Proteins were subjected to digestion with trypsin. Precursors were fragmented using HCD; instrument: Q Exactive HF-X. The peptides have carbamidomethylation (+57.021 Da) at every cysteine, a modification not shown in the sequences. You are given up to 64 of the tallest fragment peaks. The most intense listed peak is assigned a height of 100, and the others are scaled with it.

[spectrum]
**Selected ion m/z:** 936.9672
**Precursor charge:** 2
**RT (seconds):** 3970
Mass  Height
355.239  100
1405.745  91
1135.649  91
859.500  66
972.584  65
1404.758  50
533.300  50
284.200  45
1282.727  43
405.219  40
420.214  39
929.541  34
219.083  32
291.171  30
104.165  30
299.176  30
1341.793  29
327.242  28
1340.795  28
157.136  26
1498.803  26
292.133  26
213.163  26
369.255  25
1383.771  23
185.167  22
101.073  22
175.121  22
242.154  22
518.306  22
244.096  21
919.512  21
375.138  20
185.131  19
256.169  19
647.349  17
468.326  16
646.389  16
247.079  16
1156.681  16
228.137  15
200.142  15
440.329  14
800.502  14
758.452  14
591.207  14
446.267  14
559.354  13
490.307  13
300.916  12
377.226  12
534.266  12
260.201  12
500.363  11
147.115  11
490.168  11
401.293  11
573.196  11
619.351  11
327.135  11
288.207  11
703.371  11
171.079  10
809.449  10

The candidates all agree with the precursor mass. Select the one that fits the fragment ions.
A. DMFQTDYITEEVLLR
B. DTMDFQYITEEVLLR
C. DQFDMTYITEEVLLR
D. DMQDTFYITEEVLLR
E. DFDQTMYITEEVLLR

Candidate D.

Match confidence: 0.99
Explained peaks:
  175.121 y1
  288.207 y2
  401.293 y3
  500.363 y4
  758.452 y6
  859.500 y7
  972.584 y8
  1135.649 y9
  1282.727 y10
  1383.771 y11
  1498.803 y12
  247.079 b2
  375.138 b3
  490.168 b4
  219.083 a2
  101.073 Q immonium